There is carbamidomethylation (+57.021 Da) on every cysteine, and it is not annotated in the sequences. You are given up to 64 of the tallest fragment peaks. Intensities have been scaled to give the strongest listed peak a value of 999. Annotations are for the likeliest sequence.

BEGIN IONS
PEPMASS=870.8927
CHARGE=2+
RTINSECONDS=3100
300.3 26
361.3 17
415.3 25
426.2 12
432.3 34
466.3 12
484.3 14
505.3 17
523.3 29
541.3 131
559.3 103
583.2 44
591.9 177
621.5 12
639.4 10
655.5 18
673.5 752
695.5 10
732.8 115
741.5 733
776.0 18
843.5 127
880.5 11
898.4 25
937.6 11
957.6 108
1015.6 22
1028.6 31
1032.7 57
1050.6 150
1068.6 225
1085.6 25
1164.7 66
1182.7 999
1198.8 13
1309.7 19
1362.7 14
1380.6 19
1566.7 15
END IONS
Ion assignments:
- y(3) +GER, 361.3
- y(4) +A, 432.3
- y(7) +P[Oxidation]GA, 673.5
- y(9) +GL, 843.5
- y(10) +N, 957.6
- y(11) +A, 1028.6
- y(12) +G, 1085.6
- y(13) +P, 1182.7
- y(13)^2, 591.9
- y(16)^2 +P[Oxidation]GE, 741.5
- b(6), 559.3
- b(10), 898.4
- b(12) +GL, 1068.6
- b(15) +P[Oxidation]GA, 1309.7
- y(4)-NH3, 415.3
- y(13)-H2O, 1164.7
- y(16)-H2O^2, 732.8
- b(6)-H2O, 541.3
- b(10)-H2O, 880.5
- b(12)-H2O, 1050.6
- b(16)-H2O, 1362.7
Proposed peptide: DGSP[Oxidation]GEPGANGLP[Oxidation]GAAGER
Probability correct: 70%
Measured neutral mass: 1739.771 Da

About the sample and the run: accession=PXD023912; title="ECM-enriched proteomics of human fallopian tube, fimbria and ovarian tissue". The sample was sourced from Homo sapiens. Sequential compartmental extraction to enrich ECM; urea solubilisation, reduction, alkylation, PNGaseF deglycosylation, LysC and trypsin digestion, C18 desalting; LC-MS/MS on Q Exactive. The sample: material: ovary; clinical group: healthy; extract: ECM-enriched fraction. enzyme=trypsin. The measurements were made on Q Exactive. Expect fragment mass errors of up to 0.5 m/z.